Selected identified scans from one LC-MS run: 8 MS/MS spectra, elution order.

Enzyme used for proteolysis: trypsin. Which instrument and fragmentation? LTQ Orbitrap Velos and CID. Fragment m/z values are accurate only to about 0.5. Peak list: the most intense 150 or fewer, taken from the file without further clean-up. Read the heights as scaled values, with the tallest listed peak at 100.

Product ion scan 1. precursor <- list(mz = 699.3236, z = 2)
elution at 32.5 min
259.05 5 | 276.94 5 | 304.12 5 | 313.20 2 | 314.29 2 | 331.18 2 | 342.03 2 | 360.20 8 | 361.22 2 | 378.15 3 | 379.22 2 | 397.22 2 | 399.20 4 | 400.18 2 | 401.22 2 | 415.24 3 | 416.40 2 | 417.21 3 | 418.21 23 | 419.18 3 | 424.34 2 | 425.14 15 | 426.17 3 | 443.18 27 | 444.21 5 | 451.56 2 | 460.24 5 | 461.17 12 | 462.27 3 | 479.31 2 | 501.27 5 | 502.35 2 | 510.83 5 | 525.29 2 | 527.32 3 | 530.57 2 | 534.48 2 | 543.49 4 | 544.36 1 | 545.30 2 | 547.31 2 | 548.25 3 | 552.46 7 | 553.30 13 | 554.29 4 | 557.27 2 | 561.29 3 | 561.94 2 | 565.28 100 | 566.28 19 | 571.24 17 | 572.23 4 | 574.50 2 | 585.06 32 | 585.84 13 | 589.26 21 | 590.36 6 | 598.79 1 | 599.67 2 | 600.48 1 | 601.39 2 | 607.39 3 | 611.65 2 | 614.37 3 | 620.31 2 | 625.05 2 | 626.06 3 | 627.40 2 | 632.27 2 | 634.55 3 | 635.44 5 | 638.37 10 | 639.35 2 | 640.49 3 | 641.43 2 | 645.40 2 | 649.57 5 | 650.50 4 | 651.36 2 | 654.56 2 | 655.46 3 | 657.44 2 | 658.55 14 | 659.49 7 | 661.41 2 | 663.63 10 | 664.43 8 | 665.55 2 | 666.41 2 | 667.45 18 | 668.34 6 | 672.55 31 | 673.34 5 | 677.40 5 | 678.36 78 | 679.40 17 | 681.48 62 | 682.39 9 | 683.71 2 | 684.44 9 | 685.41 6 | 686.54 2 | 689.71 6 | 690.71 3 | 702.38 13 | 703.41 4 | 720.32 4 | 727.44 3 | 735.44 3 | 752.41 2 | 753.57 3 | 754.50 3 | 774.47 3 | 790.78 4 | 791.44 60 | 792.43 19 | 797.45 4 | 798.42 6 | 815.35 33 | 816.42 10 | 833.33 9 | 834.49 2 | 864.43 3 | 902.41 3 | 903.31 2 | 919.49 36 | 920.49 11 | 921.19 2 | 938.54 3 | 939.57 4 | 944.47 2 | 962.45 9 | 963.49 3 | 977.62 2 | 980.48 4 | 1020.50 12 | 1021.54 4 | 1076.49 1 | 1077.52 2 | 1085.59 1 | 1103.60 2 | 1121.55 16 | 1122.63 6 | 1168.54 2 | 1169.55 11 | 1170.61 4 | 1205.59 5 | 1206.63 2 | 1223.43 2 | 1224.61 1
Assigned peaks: {"259.05": "b2-H2O", "304.12": "y2", "360.20": "b3-H2O", "361.22": "b3-H2O isotope", "378.15": "b3", "418.21": "y3", "419.18": "y3 isotope", "461.17": "b4-H2O", "462.27": "b4-H2O isotope", "548.25": "y4-NH3", "565.28": "y4", "566.28": "y4 isotope", "589.26": "b5-H2O", "590.36": "b5-H2O isotope", "678.36": "y5", "679.40": "y5 isotope", "702.38": "b6-H2O", "720.32": "b6", "791.44": "y6", "792.43": "y6 isotope", "815.35": "b7-H2O", "833.33": "b7", "834.49": "b7 isotope", "902.41": "y7-NH3", "903.31": "y7-NH3 isotope", "919.49": "y7", "920.49": "y7 isotope", "962.45": "b8-H2O", "980.48": "b8", "1020.50": "y8", "1021.54": "y8 isotope", "1103.60": "y9-H2O", "1121.55": "y9", "1122.63": "y9 isotope", "1205.59": "b10-H2O", "1206.63": "b10-H2O isotope"}
What it could be:
  EM(+15.99)TTQLIM(+15.99)NER, probability 99%

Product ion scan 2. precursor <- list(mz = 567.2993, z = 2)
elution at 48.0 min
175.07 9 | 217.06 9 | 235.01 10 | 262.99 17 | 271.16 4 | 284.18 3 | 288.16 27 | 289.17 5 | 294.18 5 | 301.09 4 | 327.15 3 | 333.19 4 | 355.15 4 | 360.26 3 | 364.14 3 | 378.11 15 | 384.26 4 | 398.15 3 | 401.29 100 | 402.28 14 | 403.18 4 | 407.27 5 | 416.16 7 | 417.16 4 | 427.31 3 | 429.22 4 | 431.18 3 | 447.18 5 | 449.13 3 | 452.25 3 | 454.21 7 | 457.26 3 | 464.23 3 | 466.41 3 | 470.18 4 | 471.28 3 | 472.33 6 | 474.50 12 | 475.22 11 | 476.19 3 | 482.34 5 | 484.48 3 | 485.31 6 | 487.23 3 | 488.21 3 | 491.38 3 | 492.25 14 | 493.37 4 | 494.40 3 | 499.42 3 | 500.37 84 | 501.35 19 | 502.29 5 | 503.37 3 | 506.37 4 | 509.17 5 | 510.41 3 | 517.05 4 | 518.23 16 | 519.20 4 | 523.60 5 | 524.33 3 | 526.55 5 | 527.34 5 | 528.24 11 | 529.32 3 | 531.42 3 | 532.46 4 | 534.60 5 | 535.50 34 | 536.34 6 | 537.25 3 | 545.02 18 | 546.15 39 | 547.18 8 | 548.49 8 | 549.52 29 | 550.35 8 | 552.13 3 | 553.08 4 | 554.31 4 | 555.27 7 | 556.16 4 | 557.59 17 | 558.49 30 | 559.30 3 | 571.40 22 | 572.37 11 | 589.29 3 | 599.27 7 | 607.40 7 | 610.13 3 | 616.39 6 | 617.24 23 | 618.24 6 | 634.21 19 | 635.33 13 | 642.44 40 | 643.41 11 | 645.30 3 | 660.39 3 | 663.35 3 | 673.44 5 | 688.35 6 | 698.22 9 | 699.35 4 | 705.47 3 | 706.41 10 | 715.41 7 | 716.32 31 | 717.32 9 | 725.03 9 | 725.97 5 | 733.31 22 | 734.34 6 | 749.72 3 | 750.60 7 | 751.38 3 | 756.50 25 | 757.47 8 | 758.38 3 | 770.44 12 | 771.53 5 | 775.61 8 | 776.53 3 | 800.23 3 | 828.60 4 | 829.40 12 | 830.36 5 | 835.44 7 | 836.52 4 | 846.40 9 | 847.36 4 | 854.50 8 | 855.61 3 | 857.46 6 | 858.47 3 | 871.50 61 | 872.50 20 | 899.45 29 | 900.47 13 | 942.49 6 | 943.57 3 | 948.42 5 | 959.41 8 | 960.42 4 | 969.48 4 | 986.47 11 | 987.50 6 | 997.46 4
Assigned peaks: {"175.07": "y1", "262.99": "b2", "271.16": "y2-NH3", "288.16": "y2", "378.11": "b3", "384.26": "y3-NH3", "401.29": "y3", "402.28": "y3 isotope", "475.22": "b4-NH3", "476.19": "b4-NH3 isotope", "482.34": "y4-H2O", "492.25": "b4", "493.37": "b4 isotope", "500.37": "y4", "501.35": "y4 isotope", "546.15": "b5-NH3", "547.18": "b5-NH3 isotope", "558.49": "precursor-H2O 2+", "571.40": "y5", "572.37": "y5 isotope", "617.24": "b6-NH3", "618.24": "b6-NH3 isotope", "634.21": "b6", "642.44": "y6", "643.41": "y6 isotope", "716.32": "b7-NH3", "717.32": "b7-NH3 isotope", "733.31": "b7", "734.34": "b7 isotope", "756.50": "y7", "757.47": "y7 isotope", "829.40": "b8-NH3", "830.36": "b8-NH3 isotope", "846.40": "b8", "847.36": "b8 isotope", "854.50": "y8-NH3", "855.61": "y8-NH3 isotope", "871.50": "y8", "872.50": "y8 isotope", "942.49": "b9-NH3", "943.57": "b9-NH3 isotope", "959.41": "b9", "960.42": "b9 isotope", "986.47": "y9", "987.50": "y9 isotope"}
What it could be:
  FDDNAAVIIR, probability 99%

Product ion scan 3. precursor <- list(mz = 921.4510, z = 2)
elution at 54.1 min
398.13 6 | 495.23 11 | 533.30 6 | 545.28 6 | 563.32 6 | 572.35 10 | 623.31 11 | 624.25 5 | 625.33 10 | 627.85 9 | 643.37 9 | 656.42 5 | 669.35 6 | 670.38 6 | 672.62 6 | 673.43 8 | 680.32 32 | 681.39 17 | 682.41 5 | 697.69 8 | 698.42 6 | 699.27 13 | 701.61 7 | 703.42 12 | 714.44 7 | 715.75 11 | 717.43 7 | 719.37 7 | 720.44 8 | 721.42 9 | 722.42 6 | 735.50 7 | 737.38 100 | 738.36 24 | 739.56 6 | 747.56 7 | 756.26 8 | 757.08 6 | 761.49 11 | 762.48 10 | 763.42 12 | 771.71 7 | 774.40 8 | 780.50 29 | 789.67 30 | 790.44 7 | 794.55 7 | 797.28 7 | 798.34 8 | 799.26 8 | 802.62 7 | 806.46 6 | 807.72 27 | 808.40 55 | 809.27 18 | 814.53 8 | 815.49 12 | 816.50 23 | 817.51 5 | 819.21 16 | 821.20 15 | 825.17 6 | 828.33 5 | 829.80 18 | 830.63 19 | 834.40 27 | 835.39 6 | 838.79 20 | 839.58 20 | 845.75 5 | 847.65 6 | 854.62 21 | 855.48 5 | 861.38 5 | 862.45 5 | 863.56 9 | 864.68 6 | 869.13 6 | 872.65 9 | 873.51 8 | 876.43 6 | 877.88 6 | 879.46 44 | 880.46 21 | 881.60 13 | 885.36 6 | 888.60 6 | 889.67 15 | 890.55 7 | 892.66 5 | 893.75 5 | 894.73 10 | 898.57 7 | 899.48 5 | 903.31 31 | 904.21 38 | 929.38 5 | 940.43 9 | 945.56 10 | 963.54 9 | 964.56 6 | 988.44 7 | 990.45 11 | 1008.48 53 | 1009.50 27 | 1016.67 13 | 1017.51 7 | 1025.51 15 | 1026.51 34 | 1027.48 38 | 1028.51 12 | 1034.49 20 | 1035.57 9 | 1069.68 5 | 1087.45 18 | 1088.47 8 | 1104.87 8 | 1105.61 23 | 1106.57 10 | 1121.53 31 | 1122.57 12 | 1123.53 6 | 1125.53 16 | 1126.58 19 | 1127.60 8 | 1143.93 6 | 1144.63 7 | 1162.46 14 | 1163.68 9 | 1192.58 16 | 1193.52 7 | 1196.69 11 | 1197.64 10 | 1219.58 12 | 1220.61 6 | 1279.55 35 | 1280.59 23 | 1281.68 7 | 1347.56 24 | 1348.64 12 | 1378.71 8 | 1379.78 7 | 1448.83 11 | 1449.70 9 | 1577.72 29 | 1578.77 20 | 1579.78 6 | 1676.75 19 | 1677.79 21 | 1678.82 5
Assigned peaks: {"495.23": "y4", "545.28": "b6-H2O", "563.32": "b6", "623.31": "y5", "624.25": "y5 isotope", "680.32": "y6", "681.39": "y6 isotope", "703.42": "b8-H2O", "719.37": "y7-H2O", "721.42": "b8", "737.38": "y7", "738.36": "y7 isotope", "806.46": "a9", "808.40": "y8", "809.27": "y8 isotope", "816.50": "b9-H2O", "817.51": "b9-H2O isotope", "834.40": "b9", "835.39": "b9 isotope", "861.38": "y9-H2O", "879.46": "y9", "880.46": "y9 isotope", "945.56": "b10-H2O", "963.54": "b10", "964.56": "b10 isotope", "990.45": "y10-H2O", "1008.48": "y10", "1009.50": "y10 isotope", "1034.49": "b11", "1035.57": "b11 isotope", "1087.45": "b12-H2O", "1088.47": "b12-H2O isotope", "1105.61": "b12", "1106.57": "b12 isotope", "1121.53": "y11", "1122.57": "y11 isotope", "1144.63": "b13-H2O", "1192.58": "y12", "1193.52": "y12 isotope", "1219.58": "b14", "1220.61": "b14 isotope", "1279.55": "y13", "1280.59": "y13 isotope", "1378.71": "y14", "1379.78": "y14 isotope", "1448.83": "b16", "1449.70": "y15", "1577.72": "b17", "1578.77": "b17 isotope", "1676.75": "b18", "1677.79": "y18-NH3", "1678.82": "y18-NH3 isotope"}
What it could be:
  FSASAVSAIEAAGGKTEVM(+15.99), probability 99%

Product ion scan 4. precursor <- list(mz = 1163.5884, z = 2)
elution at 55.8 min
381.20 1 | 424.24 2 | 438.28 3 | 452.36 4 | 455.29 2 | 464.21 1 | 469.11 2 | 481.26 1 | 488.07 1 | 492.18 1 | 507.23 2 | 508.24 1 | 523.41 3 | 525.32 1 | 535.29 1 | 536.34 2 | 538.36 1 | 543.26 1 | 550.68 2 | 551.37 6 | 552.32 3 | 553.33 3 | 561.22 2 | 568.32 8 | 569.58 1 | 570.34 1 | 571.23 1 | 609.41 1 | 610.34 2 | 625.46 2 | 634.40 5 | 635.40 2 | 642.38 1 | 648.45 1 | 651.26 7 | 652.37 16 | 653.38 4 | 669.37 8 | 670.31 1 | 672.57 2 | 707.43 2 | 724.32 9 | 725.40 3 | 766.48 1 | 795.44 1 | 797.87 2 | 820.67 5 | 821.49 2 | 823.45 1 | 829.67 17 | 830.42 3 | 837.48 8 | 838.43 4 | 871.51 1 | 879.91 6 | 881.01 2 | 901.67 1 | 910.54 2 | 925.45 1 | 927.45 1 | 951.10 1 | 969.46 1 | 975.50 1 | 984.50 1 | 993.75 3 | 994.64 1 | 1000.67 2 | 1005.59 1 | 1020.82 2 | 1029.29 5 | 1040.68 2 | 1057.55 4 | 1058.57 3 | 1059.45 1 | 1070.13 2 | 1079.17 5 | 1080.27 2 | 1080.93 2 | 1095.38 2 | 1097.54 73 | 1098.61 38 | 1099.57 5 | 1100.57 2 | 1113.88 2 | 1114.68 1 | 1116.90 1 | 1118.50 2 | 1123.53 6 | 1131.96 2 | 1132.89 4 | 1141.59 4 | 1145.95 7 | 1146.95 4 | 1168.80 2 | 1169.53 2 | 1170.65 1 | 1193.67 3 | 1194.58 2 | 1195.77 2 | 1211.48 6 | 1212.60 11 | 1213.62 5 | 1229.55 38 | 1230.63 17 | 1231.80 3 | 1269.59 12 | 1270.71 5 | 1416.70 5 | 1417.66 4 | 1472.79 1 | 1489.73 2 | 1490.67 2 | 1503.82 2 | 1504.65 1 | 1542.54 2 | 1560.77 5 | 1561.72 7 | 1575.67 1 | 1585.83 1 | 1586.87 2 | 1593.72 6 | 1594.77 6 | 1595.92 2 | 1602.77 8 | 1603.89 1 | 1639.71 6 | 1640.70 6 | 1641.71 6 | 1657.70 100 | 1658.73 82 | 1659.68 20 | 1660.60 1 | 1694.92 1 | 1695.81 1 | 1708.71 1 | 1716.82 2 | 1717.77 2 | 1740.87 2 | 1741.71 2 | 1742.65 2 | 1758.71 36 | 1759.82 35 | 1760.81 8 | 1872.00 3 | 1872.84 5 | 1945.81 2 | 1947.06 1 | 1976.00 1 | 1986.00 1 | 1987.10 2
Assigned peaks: {"438.28": "b5-NH3", "551.37": "b6-NH3", "568.32": "b6", "651.26": "b7-H2O", "652.37": "b7-NH3", "653.38": "b7-NH3 isotope", "669.37": "b7", "670.31": "b7 isotope", "724.32": "y6", "725.40": "y6 isotope", "829.67": "y15 2+", "837.48": "y7", "838.43": "y7 isotope", "879.91": "y16 2+", "910.54": "b10", "1057.55": "b11", "1058.57": "b11 isotope", "1097.54": "y9", "1098.61": "y9 isotope", "1141.59": "b12-NH3", "1211.48": "b13-H2O", "1212.60": "b13-NH3", "1213.62": "b13-NH3 isotope", "1229.55": "b13", "1230.63": "b13 isotope", "1269.59": "y11", "1270.71": "y11 isotope", "1416.70": "y12", "1417.66": "y12 isotope", "1489.73": "b15", "1490.67": "b15 isotope", "1560.77": "y14", "1602.77": "b16", "1603.89": "b16 isotope", "1639.71": "y15-H2O", "1657.70": "y15", "1658.73": "y15 isotope", "1716.82": "b17", "1717.77": "b17 isotope", "1740.87": "y16-H2O", "1741.71": "y16-H2O isotope", "1758.71": "y16", "1759.82": "y16 isotope", "1872.00": "y17", "1945.81": "b19"}
What it could be:
  VAVANITPGSM(+15.99)TAPYLNTQSFK, probability 99%

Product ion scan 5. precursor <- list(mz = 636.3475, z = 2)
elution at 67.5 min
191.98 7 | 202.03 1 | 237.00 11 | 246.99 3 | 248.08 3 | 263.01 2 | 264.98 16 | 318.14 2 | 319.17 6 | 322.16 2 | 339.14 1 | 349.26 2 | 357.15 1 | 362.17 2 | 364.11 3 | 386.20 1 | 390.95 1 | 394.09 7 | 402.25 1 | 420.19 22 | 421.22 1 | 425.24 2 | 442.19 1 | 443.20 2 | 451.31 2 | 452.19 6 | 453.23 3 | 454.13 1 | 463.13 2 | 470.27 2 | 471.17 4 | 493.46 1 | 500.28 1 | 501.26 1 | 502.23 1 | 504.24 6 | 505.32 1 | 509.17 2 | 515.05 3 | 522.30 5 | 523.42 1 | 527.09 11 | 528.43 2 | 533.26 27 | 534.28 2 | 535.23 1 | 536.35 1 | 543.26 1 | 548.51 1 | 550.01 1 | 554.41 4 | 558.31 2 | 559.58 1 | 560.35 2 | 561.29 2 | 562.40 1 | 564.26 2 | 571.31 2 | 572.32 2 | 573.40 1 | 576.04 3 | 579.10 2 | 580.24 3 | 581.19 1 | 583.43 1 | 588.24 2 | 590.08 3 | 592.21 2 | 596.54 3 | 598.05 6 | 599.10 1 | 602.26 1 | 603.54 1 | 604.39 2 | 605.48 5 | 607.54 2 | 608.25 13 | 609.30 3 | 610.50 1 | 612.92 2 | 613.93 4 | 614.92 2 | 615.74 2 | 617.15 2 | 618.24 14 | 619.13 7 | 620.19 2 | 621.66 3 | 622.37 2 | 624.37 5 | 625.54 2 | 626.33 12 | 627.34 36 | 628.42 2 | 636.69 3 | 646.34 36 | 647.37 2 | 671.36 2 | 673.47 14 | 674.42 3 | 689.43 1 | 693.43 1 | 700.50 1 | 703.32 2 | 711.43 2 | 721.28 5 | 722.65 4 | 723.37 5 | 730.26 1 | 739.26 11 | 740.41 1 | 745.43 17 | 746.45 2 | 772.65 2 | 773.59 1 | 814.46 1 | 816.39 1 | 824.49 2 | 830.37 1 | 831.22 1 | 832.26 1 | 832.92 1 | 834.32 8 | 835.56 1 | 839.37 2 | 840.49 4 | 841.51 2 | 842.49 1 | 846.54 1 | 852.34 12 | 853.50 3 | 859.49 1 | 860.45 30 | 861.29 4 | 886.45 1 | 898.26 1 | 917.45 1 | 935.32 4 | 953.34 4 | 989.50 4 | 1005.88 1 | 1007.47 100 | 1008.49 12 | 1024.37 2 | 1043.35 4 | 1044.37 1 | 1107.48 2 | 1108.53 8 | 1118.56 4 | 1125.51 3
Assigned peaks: {"237.00": "a2", "246.99": "b2-H2O", "264.98": "b2", "319.17": "y3", "394.09": "b3-H2O", "420.19": "y4", "421.22": "y4 isotope", "504.24": "y9 2+", "527.09": "b4", "533.26": "y5", "534.28": "y5 isotope", "608.25": "b5-H2O", "609.30": "b5-H2O isotope", "626.33": "b5", "627.34": "precursor-H2O 2+", "646.34": "y6", "647.37": "y6 isotope", "721.28": "b6-H2O", "739.26": "b6", "740.41": "b6 isotope", "745.43": "y7", "746.45": "y7 isotope", "834.32": "b7-H2O", "852.34": "b7", "853.50": "b7 isotope", "860.45": "y8", "861.29": "y8 isotope", "935.32": "b8-H2O", "953.34": "b8", "989.50": "y9-H2O", "1007.47": "y9", "1008.49": "y9 isotope", "1108.53": "y10", "1125.51": "b10"}
What it could be:
  YTFDVLLTATK, probability 99%

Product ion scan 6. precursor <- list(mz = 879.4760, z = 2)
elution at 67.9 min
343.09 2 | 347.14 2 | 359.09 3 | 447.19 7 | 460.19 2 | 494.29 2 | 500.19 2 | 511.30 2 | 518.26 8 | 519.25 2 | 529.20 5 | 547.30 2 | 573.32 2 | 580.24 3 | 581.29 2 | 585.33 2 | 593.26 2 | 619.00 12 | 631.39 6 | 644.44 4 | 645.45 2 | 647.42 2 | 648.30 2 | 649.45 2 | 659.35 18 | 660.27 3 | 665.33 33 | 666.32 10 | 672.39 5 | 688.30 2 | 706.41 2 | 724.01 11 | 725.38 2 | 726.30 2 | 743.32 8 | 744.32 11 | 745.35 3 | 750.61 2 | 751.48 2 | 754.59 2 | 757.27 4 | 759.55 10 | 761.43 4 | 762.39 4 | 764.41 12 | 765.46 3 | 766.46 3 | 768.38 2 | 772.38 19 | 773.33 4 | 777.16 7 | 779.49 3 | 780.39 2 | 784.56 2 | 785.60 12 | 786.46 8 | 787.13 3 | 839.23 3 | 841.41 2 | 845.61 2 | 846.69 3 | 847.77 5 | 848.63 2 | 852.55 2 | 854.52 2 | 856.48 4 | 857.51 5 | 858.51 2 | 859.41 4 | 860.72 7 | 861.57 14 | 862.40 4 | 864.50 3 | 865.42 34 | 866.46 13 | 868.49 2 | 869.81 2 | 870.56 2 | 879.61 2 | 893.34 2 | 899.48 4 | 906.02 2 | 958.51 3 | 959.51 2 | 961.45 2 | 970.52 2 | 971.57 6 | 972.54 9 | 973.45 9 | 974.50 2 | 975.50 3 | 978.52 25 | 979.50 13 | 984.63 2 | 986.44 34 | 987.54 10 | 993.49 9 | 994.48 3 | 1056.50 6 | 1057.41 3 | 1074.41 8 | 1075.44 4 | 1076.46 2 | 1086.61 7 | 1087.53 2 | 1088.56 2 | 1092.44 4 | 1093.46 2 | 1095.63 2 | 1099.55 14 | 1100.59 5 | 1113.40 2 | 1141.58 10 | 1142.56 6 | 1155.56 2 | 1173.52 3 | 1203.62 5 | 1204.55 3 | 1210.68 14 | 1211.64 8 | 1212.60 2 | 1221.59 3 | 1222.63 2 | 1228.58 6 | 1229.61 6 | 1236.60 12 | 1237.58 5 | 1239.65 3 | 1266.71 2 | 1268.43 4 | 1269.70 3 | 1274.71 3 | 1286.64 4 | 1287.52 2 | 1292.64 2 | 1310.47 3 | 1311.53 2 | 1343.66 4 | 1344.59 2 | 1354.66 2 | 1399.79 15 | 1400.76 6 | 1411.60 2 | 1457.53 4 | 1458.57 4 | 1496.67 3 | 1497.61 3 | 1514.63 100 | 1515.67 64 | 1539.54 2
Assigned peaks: {"359.09": "y3", "619.00": "y11 2+", "631.39": "a6", "659.35": "b6", "660.27": "b6 isotope", "672.39": "y6", "724.01": "y13 2+", "744.32": "a7", "759.55": "y14 2+", "772.38": "b7", "773.33": "b7 isotope", "785.60": "y7", "786.46": "y7 isotope", "841.41": "b8-H2O", "859.41": "b8", "899.48": "y8", "973.45": "b9", "974.50": "b9 isotope", "986.44": "y9", "987.54": "y9 isotope", "1086.61": "b10", "1087.53": "b10 isotope", "1099.55": "y10", "1100.59": "y10 isotope", "1155.56": "b11-H2O", "1173.52": "b11", "1236.60": "y11", "1237.58": "y11 isotope", "1269.70": "b12-NH3", "1286.64": "b12", "1287.52": "b12 isotope", "1399.79": "b13", "1400.76": "b13 isotope", "1496.67": "b14-H2O", "1514.63": "b14", "1515.67": "b14 isotope"}
What it could be:
  (-17.03)-QEAPIHISNLSLIDPK, probability 99%

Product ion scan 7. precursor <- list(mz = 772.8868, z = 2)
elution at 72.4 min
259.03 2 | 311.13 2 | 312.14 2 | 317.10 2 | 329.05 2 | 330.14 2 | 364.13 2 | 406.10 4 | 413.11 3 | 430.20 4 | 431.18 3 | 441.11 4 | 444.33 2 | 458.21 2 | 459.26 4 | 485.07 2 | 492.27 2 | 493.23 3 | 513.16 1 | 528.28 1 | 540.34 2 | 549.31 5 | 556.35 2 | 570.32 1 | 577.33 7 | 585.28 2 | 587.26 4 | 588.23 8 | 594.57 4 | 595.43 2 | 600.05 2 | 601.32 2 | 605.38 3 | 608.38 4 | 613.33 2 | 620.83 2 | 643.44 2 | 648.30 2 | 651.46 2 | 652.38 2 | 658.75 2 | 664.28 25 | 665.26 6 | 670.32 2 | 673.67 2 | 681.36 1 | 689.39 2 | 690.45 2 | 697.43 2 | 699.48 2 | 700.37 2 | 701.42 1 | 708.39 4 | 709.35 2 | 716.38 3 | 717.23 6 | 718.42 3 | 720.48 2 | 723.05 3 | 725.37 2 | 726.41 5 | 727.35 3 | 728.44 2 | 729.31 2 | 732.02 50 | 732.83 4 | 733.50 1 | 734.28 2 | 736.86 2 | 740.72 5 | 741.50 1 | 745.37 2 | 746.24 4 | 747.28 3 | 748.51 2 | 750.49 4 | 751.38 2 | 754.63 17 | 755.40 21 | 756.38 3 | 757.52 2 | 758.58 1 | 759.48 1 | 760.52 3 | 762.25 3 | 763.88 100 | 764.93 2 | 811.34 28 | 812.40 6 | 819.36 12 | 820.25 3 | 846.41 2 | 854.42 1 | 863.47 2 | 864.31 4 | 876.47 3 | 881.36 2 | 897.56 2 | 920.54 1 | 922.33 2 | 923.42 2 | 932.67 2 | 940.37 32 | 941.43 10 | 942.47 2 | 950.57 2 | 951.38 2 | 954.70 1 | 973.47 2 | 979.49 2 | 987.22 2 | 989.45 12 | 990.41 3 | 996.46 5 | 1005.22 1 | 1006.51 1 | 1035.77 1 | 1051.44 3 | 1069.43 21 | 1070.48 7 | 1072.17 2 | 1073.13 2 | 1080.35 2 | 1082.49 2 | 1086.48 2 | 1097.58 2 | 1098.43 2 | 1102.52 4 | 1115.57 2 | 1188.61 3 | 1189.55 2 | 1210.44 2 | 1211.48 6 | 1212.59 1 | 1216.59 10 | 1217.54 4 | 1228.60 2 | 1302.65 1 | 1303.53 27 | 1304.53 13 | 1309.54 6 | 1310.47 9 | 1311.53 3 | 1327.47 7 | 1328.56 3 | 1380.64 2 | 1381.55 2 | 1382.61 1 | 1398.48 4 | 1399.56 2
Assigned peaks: {"317.10": "y3", "329.05": "b3", "430.20": "y4", "458.21": "b4-H2O", "587.26": "b5-H2O", "588.23": "b5-NH3", "664.28": "y6", "665.26": "y6 isotope", "717.23": "b6-NH3", "718.42": "b6-NH3 isotope", "734.28": "b6", "763.88": "precursor-H2O 2+", "811.34": "y7", "812.40": "y7 isotope", "864.31": "b7-NH3", "881.36": "b7", "922.33": "y8-H2O", "940.37": "y8", "941.43": "y8 isotope", "1051.44": "y9-H2O", "1069.43": "y9", "1070.48": "y9 isotope", "1210.44": "b10-H2O", "1211.48": "b10-NH3", "1212.59": "b10-NH3 isotope", "1216.59": "y10", "1217.54": "y10 isotope", "1303.53": "y11", "1304.53": "y11 isotope", "1309.54": "b11-H2O", "1310.47": "b11-NH3", "1311.53": "b11-NH3 isotope", "1327.47": "b11", "1328.56": "b11 isotope", "1380.64": "b12-H2O"}
What it could be:
  QLSFEEFSM(+15.99)LVAK, probability 99%

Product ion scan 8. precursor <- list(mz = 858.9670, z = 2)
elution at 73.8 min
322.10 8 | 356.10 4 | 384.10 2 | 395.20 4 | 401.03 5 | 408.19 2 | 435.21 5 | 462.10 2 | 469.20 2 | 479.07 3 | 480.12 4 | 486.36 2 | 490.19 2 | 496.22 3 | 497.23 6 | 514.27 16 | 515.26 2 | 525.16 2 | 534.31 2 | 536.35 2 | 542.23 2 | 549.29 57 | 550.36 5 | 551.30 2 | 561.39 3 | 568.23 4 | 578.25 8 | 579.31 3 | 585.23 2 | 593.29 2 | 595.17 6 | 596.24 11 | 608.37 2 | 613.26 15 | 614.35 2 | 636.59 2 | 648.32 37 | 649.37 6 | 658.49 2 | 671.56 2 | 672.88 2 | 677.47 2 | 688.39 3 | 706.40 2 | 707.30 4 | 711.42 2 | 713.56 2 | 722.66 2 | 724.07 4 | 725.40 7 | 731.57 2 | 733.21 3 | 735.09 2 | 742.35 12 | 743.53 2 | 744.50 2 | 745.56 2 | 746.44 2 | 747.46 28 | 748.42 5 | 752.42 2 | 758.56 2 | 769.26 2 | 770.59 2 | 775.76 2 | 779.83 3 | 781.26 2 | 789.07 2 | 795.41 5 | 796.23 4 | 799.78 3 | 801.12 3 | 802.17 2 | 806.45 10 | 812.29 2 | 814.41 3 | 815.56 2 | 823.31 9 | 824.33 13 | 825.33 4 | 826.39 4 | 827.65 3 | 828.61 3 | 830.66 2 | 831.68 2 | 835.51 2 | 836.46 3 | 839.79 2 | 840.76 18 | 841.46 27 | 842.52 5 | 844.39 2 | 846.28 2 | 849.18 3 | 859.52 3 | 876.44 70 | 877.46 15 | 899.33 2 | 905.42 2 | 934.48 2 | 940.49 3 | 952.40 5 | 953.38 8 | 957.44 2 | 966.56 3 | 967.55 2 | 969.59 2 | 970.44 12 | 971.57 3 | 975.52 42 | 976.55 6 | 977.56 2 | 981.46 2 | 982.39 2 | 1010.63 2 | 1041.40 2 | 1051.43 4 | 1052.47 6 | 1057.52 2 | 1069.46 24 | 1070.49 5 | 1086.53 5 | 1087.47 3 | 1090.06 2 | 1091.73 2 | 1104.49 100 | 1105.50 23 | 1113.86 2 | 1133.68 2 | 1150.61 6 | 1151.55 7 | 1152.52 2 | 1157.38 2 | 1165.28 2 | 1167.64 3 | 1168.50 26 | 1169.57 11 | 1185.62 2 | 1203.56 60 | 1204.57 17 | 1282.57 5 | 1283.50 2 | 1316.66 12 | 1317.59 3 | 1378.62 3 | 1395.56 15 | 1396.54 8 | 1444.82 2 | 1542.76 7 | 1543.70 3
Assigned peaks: {"322.10": "y2", "401.03": "b4", "435.21": "y3", "496.22": "b5-H2O", "497.23": "b5-NH3", "514.27": "b5", "515.26": "b5 isotope", "549.29": "y4", "550.36": "y4 isotope", "585.23": "a6", "595.17": "b6-H2O", "596.24": "b6-NH3", "613.26": "b6", "614.35": "b6 isotope", "648.32": "y5", "649.37": "y5 isotope", "742.35": "b7", "743.53": "b7 isotope", "747.46": "y6", "748.42": "y6 isotope", "779.83": "y13 2+", "823.31": "b8-H2O or y14 2+", "824.33": "b8-NH3", "825.33": "b8-NH3 isotope", "841.46": "b8", "842.52": "b8 isotope", "876.44": "y7", "877.46": "y7 isotope", "952.40": "b9-H2O", "953.38": "b9-NH3", "970.44": "b9", "971.57": "b9 isotope", "975.52": "y8", "976.55": "y8 isotope", "1051.43": "b10-H2O", "1052.47": "b10-NH3", "1069.46": "b10", "1070.49": "b10 isotope", "1086.53": "y9-H2O", "1104.49": "y9", "1105.50": "y9 isotope", "1150.61": "b11-H2O", "1151.55": "b11-NH3", "1152.52": "b11-NH3 isotope", "1168.50": "b11", "1169.57": "b11 isotope", "1203.56": "y10", "1204.57": "y10 isotope", "1282.57": "b12", "1283.50": "b12 isotope", "1316.66": "y11", "1317.59": "y11 isotope", "1378.62": "b13-NH3", "1395.56": "b13", "1396.54": "b13 isotope", "1542.76": "b14", "1543.70": "b14 isotope"}
What it could be:
  ASNQLVEVEVVNIFR, probability 99%